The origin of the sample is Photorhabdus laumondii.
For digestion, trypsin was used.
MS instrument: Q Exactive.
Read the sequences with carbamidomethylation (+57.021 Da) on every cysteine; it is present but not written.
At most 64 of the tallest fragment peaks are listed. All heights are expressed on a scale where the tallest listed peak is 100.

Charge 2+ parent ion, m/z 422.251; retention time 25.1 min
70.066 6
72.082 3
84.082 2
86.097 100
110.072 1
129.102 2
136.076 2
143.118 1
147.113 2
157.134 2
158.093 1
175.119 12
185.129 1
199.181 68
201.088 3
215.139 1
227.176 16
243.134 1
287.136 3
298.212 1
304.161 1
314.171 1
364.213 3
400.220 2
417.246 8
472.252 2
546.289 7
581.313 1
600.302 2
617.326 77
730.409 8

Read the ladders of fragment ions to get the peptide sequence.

The precursor sits at m/z 422.251 with charge 2+, so the neutral mass is 842.487 Da.

y ladder from the C-terminus, baseline water + proton = 19.018:
y1 175.119: +156.101 = R
y2 304.161: +129.042 = E
y3 417.246: +113.085 = L/I
y4 546.289: +129.043 = E
y5 617.326: +71.037 = A
y6 730.409: +113.083 = L/I
Remainder from the last y ion to MH+: 113.09 = L/I

b ladder, starting at 1.007 for a proton, read from the N-terminus:
b2 227.176: +226.169 = a mass that would fit L/I + L/I
b3 298.212: +71.036 = A

The peptide comes out as LIAEIER, calculated mass 842.486 Da. Caveat: nothing in these steps tells L from I.

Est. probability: 99%
Annotated peaks: 175.12 [y1] | 304.16 [y2] | 417.25 [y3] | 546.29 [y4] | 617.33 [y5] | 730.41 [y6] | 227.18 [b2] | 298.21 [b3] | 158.09 [y1-NH3] | 287.14 [y2-NH3] | 400.22 [y3-NH3] | 600.30 [y5-NH3] | 199.18 [a2] | 157.13 [int IA-CO] | 185.13 [int IA] | 201.09 [int AE] | 215.14 [int EI-CO] | 243.13 [int EI] | 314.17 [int IAE] | 86.10 [immonium L/I]